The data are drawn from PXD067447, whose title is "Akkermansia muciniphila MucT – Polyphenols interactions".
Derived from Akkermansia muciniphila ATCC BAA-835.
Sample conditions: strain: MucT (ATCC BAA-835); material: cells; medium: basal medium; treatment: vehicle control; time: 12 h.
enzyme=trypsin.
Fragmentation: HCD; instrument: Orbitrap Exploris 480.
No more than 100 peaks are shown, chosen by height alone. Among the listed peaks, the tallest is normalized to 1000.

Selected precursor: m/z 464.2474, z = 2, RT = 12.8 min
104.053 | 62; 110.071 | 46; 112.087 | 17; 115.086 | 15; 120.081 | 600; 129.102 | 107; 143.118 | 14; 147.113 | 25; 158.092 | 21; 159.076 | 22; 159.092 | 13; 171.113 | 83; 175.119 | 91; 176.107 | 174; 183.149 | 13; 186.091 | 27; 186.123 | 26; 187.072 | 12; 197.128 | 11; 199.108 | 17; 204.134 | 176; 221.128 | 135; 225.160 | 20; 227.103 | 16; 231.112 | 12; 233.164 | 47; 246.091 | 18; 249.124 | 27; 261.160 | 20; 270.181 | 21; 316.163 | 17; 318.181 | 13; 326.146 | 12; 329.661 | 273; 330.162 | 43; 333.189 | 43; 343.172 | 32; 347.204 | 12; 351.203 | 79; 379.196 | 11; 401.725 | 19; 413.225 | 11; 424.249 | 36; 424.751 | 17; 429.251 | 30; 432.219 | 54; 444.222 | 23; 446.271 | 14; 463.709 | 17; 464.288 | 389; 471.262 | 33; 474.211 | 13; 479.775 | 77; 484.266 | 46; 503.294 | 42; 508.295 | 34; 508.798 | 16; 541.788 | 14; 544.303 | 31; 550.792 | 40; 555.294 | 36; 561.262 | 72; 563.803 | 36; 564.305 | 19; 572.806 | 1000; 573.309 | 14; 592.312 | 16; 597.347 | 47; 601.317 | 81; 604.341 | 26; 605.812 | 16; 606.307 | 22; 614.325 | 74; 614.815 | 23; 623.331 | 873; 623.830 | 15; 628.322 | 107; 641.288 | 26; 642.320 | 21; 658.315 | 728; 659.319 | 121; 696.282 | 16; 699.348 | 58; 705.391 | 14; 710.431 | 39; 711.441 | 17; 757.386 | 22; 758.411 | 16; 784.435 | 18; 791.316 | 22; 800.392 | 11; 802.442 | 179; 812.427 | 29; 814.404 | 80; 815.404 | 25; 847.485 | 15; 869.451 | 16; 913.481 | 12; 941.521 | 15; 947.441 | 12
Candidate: LGVPEQER, very strong
Modifications: none
Formula: C39H66N12O14
Precursor error: -2.0 ppm
Bonds covered: 6 of 7
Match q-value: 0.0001
Protein's organism: Akkermansia muciniphila
Observed mass: 926.480 Da
Peak labels: R-NH3 immonium 112.09, a2+ 143.12, y1-NH3+ 158.09, b2+ 171.11, y1+ 175.12, b3+ 270.18, y5++ 329.66, y5++ isotope 330.16, y6++ 379.20, y3+ 432.22, y4+ 561.26, y5-NH3+ 641.29, y5+ 658.32, y5+ isotope 659.32, y6+ 757.39, y7+ 814.40, y7+ isotope 815.40
Apparently also in the isolation window: FTGERPTTGLGTR (3+), giving b2+ 249.12, y3+ 333.19, y4+ 446.27, y5+ 503.29, y6+ 604.34, y7+ 705.39, y8+ 802.44